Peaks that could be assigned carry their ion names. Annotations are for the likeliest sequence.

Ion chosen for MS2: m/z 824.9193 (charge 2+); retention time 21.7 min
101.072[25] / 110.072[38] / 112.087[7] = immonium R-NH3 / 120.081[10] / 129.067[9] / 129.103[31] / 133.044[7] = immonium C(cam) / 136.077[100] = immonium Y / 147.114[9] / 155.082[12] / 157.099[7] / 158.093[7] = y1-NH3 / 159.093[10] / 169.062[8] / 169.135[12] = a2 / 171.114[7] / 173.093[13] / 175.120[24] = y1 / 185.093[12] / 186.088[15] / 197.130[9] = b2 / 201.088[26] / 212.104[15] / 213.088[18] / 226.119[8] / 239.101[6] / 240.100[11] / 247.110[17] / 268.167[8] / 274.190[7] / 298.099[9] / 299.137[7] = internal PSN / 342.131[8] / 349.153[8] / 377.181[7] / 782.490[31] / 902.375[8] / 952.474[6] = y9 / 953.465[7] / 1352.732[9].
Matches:
- VPSNAIDAGC(+57.02)GVYIGR (low)

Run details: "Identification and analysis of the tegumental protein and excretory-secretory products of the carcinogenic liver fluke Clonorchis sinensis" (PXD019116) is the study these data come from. The study covers Rattus norvegicus and Clonorchis sinensis. Proteins in urea lysis buffer were acetone precipitated, reduced, alkylated and trypsin digested, then desalted on Strata X SPE. NanoLC (EASY-nLC 1000, C18) coupled to an LTQ Orbitrap Elite, data-dependent top-20 HCD. Sample details: time: adult stage. The peptides come from proteins digested with trypsin. The spectra were recorded on LTQ Orbitrap Elite.